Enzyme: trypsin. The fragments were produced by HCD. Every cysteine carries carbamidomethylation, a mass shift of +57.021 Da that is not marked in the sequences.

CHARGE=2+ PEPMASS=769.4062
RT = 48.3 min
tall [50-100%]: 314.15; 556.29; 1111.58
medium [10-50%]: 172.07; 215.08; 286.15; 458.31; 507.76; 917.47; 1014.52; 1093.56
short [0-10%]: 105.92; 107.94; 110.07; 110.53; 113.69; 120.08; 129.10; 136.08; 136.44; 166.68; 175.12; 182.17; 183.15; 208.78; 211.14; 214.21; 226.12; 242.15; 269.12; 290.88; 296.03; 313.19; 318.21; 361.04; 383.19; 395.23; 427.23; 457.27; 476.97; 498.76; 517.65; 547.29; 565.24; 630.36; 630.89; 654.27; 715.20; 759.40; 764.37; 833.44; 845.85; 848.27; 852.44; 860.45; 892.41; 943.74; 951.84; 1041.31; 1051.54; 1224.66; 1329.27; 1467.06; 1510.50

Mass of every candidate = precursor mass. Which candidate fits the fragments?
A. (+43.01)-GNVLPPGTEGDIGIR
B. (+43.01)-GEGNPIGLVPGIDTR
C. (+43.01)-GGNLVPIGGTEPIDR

(+43.01)-GNVLPPGTEGDIGIR, candidate A. Looking at matched b and y ions, we get 14 for A, 1 for B and 1 for C.

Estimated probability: 0.99
Assignments: 175.12 [y1]; 458.31 [y4]; 630.36 [y6]; 759.40 [y7]; 860.45 [y8]; 917.47 [y9]; 1014.52 [y10]; 507.76 [y10++]; 1111.58 [y11]; 556.29 [y11++]; 1224.66 [y12]; 215.08 [b2]; 314.15 [b3]; 427.23 [b4]; 498.76 [y10-H2O++]; 1093.56 [y11-H2O]; 547.29 [y11-H2O++]; 286.15 [a3]; 183.15 [internal-LP-CO]; 211.14 [internal-LP]